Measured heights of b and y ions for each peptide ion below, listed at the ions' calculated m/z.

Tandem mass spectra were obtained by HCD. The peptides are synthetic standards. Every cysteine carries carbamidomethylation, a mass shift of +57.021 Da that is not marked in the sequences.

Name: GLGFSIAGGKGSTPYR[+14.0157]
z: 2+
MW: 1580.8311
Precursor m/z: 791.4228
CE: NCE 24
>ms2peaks
171.113, 30 "b2" / 189.135, 140 "y1" / 375.203, 50 "b4" / 449.251, 210 "y3" / 462.235, 40 "b5" / 504.267, 110 "y10++"
550.298, 100 "y4" / 560.809, 170 "y11++" / 575.319, 130 "b6" / 604.325, 340 "y12++" / 637.330, 60 "y5" / 646.356, 130 "b7"
677.859, 160 "y13++" / 694.352, 669 "y6" / 706.370, 539 "y14++" / 760.399, 40 "b9" / 762.912, 110 "y15++" / 822.447, 160 "y7"
879.468, 310 "y8" / 888.494, 250 "b10" / 936.490, 999 "y9" / 1007.527, 989 "y10" / 1120.611, 180 "y11" / 1133.595, 120 "b13"
1207.643, 340 "y12" / 1393.711, 50 "b15"

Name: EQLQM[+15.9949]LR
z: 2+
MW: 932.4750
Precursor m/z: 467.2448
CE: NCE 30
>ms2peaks
175.119, 310 "y1" / 258.108, 250 "b2" / 282.152, 80 "y4++" / 288.203, 360 "y2" / 338.694, 190 "y5++" / 371.193, 20 "b3"
435.238, 679 "y3" / 563.297, 979 "y4" / 676.381, 999 "y5" / 804.440, 20 "y6"

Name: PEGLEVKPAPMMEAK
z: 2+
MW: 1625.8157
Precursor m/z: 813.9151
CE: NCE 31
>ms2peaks
147.113, 162 "y1" / 218.150, 243 "y2" / 227.103, 216 "b2" / 284.124, 270 "b3" / 347.193, 54 "y3" / 397.208, 189 "b4"
478.233, 81 "y4" / 526.251, 378 "b5" / 625.319, 351 "b6" / 640.823, 27 "b12++" / 672.357, 27 "y12++" / 700.867, 243 "y13++"
705.344, 81 "b13++" / 706.326, 378 "y6" / 740.862, 81 "b14++" / 753.414, 189 "b7" / 765.389, 108 "y14++" / 777.363, 54 "y7"
874.416, 999 "y8" / 921.504, 81 "b9" / 1002.511, 351 "y9" / 1101.579, 189 "y10" / 1149.597, 27 "b11" / 1230.622, 189 "y11"
1280.638, 27 "b12" / 1400.728, 54 "y13" / 1409.680, 81 "b13" / 1480.717, 54 "b14"

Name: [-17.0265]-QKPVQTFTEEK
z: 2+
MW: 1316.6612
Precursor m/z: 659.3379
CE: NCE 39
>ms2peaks
147.113, 390 "y1" / 240.134, 999 "b2" / 276.155, 420 "y2" / 337.187, 270 "b3" / 405.198, 180 "y3" / 436.255, 170 "b4"
506.246, 460 "y4" / 539.774, 110 "y9++" / 564.314, 40 "b5" / 653.314, 340 "y5" / 665.362, 60 "b6" / 754.362, 460 "y6"
882.420, 380 "y7" / 981.489, 240 "y8" / 1042.520, 30 "b9" / 1078.542, 220 "y9"

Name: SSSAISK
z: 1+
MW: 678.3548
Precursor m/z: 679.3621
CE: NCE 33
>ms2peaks
147.113, 91 "y1" / 175.071, 78 "b2" / 234.145, 791 "y2" / 262.103, 182 "b3" / 333.140, 999 "b4" / 347.229, 363 "y3"
418.266, 78 "y4" / 446.225, 195 "b5" / 505.298, 143 "y5" / 533.257, 78 "b6" / 592.330, 39 "y6"

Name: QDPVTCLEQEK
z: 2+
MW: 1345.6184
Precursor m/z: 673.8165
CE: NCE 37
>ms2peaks
147.113, 330 "y1" / 244.093, 400 "b2" / 276.155, 140 "y2" / 341.146, 90 "b3" / 404.214, 230 "y3" / 533.257, 340 "y4"
552.274, 100 "y9++" / 646.341, 300 "y5" / 806.371, 390 "y6" / 907.419, 999 "y7" / 1006.487, 250 "y8" / 1103.540, 430 "y9"

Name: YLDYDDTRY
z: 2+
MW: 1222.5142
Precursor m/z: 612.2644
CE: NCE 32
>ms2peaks
182.081, 10 "y1" / 277.155, 130 "b2" / 338.182, 20 "y2" / 392.182, 100 "b3" / 439.230, 549 "y3" / 554.257, 160 "y4"
669.284, 210 "y5" / 785.299, 20 "b6" / 832.347, 420 "y6" / 947.374, 999 "y7" / 1042.448, 10 "b8" / 1060.458, 190 "y8"

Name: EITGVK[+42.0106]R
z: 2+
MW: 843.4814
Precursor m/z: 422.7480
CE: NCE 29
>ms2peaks
175.119, 120 "y1" / 243.134, 70 "b2" / 251.161, 40 "y4++" / 301.685, 210 "y5++" / 345.224, 310 "y2" / 444.293, 190 "y3"
501.314, 629 "y4" / 602.362, 999 "y5" / 715.446, 10 "y6"

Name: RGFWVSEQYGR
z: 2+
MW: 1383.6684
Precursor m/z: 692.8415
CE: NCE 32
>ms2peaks
175.119, 999 "y1" / 214.130, 53 "b2" / 232.140, 158 "y2" / 361.198, 105 "b3" / 395.204, 105 "y3" / 523.262, 579 "y4"
547.278, 210 "b4" / 646.346, 526 "b5" / 652.305, 105 "y5" / 733.378, 210 "b6" / 739.337, 526 "y6" / 838.405, 315 "y7"
862.421, 736 "b7" / 990.479, 579 "b8" / 1024.485, 263 "y8" / 1153.542, 210 "b9" / 1171.553, 210 "y9" / 1210.564, 315 "b10"
1228.575, 841 "y10"

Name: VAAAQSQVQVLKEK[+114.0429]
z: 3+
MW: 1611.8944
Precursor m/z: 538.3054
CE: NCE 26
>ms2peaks
171.113, 609 "b2" / 242.150, 260 "b3" / 261.156, 160 "y1" / 313.187, 120 "b4" / 316.192, 40 "y4++" / 365.727, 40 "y5++"
390.198, 160 "y2" / 429.756, 90 "y6++" / 441.246, 170 "b5" / 479.290, 90 "y7++" / 518.293, 500 "y3" / 528.278, 80 "b6"
543.319, 20 "y8++" / 586.835, 150 "y9++" / 631.377, 999 "y4" / 650.865, 210 "y10++" / 656.336, 579 "b7" / 686.383, 290 "y11++"
721.902, 889 "y12++" / 730.446, 909 "y5" / 755.405, 200 "b8" / 757.420, 440 "y13++" / 858.504, 629 "y6" / 883.463, 220 "b9"
957.573, 240 "y7" / 982.532, 60 "b10" / 1085.631, 50 "y8" / 1172.663, 100 "y9"

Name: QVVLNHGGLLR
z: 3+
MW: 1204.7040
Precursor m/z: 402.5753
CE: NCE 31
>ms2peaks
175.119, 370 "y1" / 228.134, 100 "b2" / 288.203, 150 "y2" / 326.698, 709 "y6++" / 327.203, 240 "b3" / 383.720, 470 "y7++"
401.287, 40 "y3" / 440.262, 579 "y8++" / 458.309, 250 "y4" / 489.796, 410 "y9++" / 515.330, 999 "y5" / 539.330, 30 "y10++"
652.389, 240 "y6" / 766.432, 220 "y7" / 879.516, 50 "y8"